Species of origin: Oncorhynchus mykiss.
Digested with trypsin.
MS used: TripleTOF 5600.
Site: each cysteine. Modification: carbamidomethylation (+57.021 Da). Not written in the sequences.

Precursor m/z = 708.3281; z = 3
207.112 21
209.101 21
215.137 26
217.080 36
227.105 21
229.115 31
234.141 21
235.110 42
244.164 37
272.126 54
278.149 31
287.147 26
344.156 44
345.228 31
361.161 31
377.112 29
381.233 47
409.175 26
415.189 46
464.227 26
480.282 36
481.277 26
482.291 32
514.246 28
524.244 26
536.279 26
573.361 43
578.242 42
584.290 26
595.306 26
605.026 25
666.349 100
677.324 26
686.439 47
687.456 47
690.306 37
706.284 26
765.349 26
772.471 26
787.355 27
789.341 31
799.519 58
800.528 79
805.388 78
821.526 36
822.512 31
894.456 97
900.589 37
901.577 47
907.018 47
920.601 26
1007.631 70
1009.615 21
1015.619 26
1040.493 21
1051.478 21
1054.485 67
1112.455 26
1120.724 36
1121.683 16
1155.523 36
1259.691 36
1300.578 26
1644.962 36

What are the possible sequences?
YAVDEVQYTCDIADVFSK (very strong, 99%)

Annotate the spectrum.
mz,ion
666.349,y6
894.456,y8
805.388,b7
1054.485,y9
235.110,b2
578.242,b5
480.282,y4
1155.523,y10
377.112,internal TCD
787.355,b7-H2O
595.306,y5
677.324,b6
1300.578,y11-H2O
207.112,a2
234.141,y2
1051.478,b9-H2O